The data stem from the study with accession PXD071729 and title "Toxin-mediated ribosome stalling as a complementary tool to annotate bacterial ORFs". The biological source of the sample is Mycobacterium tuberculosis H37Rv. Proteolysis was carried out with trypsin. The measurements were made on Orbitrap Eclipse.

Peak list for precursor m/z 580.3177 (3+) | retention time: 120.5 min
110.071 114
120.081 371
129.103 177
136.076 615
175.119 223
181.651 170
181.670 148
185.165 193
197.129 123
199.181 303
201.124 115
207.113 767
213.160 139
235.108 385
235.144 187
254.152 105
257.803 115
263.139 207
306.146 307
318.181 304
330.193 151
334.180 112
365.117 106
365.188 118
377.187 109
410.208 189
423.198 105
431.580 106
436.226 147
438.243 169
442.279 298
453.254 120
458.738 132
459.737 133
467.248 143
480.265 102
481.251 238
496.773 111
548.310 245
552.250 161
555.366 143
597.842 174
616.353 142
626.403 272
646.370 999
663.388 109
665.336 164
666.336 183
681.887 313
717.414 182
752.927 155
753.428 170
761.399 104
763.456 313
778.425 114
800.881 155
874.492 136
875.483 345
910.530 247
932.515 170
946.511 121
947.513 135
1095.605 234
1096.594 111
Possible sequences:
* AYAAAPVGQFHALPVAR (secure, 99%)
Molecular formula: C81H123N23O20; Calculated mass: 1737.9315 Da; Explained intensity: 53%; Cleavages seen: 12 of 16; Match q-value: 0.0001; Taxon: Mycobacterium tuberculosis
Peaks accounted for: 175.119 [y1] | 442.279 [y4] | 555.366 [y5] | 626.403 [y6] | 763.456 [y7] | 910.530 [y8] | 1095.605 [y10] | 548.310 [y10²⁺] | 597.842 [y11²⁺] | 646.370 [y12²⁺] | 681.887 [y13²⁺] | 717.414 [y14²⁺] | 752.927 [y15²⁺] | 235.108 [b2] | 306.146 [b3] | 377.187 [b4] | 207.113 [a2] | 197.129 [int. PV] | 254.152 [int. PVG] | 666.336 [int. PVGQFH] | 110.071 [imm. H] | 120.081 [imm. F] | 136.076 [imm. Y] | 753.428 [y15²⁺ isotope]